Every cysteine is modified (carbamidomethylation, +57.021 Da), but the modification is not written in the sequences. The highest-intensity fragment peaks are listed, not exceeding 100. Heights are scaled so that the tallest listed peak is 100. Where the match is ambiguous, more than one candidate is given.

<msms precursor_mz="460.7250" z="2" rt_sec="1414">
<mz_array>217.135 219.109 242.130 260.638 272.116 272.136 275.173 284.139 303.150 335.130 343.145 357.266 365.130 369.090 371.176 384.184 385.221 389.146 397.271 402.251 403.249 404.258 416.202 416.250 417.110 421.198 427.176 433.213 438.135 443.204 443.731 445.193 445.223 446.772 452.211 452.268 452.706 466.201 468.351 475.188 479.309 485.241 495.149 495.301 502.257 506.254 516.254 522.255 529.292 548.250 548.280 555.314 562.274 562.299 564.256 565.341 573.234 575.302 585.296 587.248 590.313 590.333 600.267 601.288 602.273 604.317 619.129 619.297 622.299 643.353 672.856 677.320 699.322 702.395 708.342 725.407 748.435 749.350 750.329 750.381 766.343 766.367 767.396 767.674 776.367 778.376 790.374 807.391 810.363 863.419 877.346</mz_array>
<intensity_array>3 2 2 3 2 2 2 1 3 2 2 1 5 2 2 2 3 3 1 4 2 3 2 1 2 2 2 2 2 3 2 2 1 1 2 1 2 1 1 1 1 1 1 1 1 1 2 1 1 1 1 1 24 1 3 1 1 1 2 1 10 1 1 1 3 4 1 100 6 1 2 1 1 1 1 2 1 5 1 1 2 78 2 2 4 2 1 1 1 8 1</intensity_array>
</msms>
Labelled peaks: 402.251 y3 | 562.274 y4 | 619.297 y5 | 766.367 y6 | 863.419 y7 | 272.136 y2-NH3 | 385.221 y3-NH3 | 602.273 y5-NH3 | 284.139 b3-H2O | 452.211 p-NH3^2 | 365.130 internal FGC
Candidate peptides:
  GPFGCLNR (prob. 0.99)
Mods: only the fixed ones
Elemental formula: C39H61N13O11S
Calculated monoisotopic mass: 919.4334 Da
Error: +2.2 ppm
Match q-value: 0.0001
Protein's organism: Brucella abortus
Observed mass: 919.435 Da
Residues the ladder does not order: L6-R8

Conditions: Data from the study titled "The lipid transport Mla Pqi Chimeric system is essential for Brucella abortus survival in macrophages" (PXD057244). Organism(s): Brucella abortus. Sample details: material: cell lysate; extract: Strep-tag affinity pull-down of MpcA (MagStrep XT beads). Protein cleavage by trypsin. Which instrument? timsTOF Pro.